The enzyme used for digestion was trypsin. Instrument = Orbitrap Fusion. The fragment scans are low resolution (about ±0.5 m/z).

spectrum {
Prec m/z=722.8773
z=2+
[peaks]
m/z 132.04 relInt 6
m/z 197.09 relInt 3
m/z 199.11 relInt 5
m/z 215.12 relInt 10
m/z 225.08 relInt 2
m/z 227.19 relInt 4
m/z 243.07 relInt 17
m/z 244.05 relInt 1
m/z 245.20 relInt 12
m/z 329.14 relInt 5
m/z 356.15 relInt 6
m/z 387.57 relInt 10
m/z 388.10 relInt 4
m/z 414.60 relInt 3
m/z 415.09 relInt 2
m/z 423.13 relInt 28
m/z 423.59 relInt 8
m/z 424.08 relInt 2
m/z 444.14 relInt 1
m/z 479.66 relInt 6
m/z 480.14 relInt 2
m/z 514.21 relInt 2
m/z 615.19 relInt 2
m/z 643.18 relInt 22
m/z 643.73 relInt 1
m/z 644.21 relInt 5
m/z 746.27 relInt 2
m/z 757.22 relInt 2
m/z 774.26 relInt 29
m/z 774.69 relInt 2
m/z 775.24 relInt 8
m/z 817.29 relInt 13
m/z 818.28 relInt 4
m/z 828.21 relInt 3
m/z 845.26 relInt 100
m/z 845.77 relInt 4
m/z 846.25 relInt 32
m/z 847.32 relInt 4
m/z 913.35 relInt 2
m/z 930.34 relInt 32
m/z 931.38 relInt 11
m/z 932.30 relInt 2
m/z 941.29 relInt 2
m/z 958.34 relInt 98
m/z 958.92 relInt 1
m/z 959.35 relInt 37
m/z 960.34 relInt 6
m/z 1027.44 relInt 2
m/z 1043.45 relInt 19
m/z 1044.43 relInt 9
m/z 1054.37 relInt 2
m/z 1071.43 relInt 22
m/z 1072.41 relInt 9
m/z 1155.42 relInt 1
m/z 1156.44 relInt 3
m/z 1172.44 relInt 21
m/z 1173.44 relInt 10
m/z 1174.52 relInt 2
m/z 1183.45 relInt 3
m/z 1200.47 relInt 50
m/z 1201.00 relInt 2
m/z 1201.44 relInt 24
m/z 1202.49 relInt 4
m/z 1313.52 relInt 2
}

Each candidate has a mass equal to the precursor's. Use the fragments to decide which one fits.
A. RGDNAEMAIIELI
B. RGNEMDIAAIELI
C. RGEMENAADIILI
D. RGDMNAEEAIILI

(A)
Ion matches (b and y): 15 for A, 8 for B, 4 for C and 7 for D.

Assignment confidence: firm
Ion assignments:
m/z 845.26: b8
m/z 958.34: b9
m/z 1200.47: b11
m/z 930.34: a9
m/z 774.26: b7
m/z 423.13: b8²⁺
m/z 1071.43: b10
m/z 643.18: b6
m/z 1172.44: a11
m/z 1043.45: a10
m/z 817.29: a8
m/z 245.20: y2
m/z 931.38: y8
m/z 387.57: b7²⁺
m/z 1072.41: b10 isotope
m/z 132.04: y1
m/z 479.66: b9²⁺
m/z 356.15: y3-H2O
m/z 329.14: b3
m/z 227.19: y2-H2O
m/z 197.09: b2-NH3
m/z 828.21: b8-NH3
m/z 1183.45: b11-NH3
m/z 514.21: b5
m/z 941.29: b9-NH3
m/z 746.27: a7
m/z 913.35: y8-H2O
m/z 1313.52: b12
m/z 932.30: y8 isotope
m/z 757.22: b7-NH3
m/z 1054.37: b10-NH3